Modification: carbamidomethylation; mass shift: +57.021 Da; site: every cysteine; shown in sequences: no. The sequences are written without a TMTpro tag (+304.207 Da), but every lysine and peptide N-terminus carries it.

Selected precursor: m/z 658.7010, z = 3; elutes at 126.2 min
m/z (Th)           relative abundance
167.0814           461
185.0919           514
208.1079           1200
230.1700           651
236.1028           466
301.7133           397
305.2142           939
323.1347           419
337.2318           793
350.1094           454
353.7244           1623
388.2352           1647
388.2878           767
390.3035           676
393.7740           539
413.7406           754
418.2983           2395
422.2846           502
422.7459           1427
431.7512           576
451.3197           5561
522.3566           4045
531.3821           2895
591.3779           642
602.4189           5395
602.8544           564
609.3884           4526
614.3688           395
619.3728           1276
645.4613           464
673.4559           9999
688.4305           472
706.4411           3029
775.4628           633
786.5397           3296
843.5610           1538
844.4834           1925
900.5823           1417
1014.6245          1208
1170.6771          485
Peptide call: LLAALGGNSS[Phospho]PSAK - firm
Mods: phosphorylation on S10 | Matched intensity: 81% | Backbone bonds with an ion: 12 of 13 | Termini: one end was not made by the enzyme | Residues whose order the peaks leave open: S9-S10
Peak assignments: internal-PS-H2O 167.08 | internal-PS 185.09 | tag ion 305.21 | y4 2+ 353.72 | y5-H3PO4 2+ 388.24 | a1 390.30 | b1 418.30 | y6-H3PO4 2+ 431.75 | y1 451.32 | y2 522.36 | b2 531.38 | y3-H2O 591.38 | b3 602.42 | y3 609.39 | a4 645.46 | b4 673.46 | y4-H2O 688.43 | y4 706.44 | y5-H3PO4 775.46 | b5 786.54 | b6 843.56 | b7 900.58 | b8 1014.62 | b10-H3PO4 1170.68

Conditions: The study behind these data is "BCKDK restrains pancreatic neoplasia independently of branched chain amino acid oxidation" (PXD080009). Taxon: Mus musculus. Sample details: material: pancreas tissue; extract: phosphopeptide enrichment (Fe-NTA). Protease for the digest: trypsin. Mass spectrometer Orbitrap Fusion Lumos, fragmentation HCD.